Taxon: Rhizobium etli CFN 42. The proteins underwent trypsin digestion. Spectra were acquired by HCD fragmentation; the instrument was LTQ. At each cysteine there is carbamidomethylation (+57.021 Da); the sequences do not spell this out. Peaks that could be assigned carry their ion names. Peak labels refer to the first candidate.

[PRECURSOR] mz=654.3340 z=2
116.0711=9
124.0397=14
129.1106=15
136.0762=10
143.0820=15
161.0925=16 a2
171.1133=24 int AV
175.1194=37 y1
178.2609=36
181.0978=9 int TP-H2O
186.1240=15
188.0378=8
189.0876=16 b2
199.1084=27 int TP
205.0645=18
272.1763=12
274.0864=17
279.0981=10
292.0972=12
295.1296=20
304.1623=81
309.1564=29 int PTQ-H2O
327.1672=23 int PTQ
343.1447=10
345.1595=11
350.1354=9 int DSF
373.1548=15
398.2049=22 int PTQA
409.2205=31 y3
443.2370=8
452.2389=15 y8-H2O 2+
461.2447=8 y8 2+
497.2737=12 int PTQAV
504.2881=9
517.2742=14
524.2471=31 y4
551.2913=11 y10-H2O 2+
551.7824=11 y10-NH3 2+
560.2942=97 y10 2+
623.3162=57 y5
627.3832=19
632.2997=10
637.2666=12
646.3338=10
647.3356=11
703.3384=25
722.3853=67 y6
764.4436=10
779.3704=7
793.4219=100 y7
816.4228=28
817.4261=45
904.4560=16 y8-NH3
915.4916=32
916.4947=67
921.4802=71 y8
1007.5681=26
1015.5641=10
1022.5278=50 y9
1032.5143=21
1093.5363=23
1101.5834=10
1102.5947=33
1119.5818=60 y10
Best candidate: STPTQAVVDSFR
Assignment confidence: confident
Also possible: none close
Modifications: none | Error: +1.3 ppm | Intensity explained: 53% | Backbone bonds with an ion: 9 of 11 | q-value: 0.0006 | From protein: Methyl-accepting chemotaxis protein (mcpB, Q2JYZ7) | Location: 75-86 | Organism: Rhizobium etli
Probably mixed in: GM[+15.9949]SVVIADLGGDR (2+), giving 205.06 is b2, 292.10 is b3, 517.27 is y5, 632.30 is y6, 703.34 is y7, 816.42 is y8, 915.49 is y9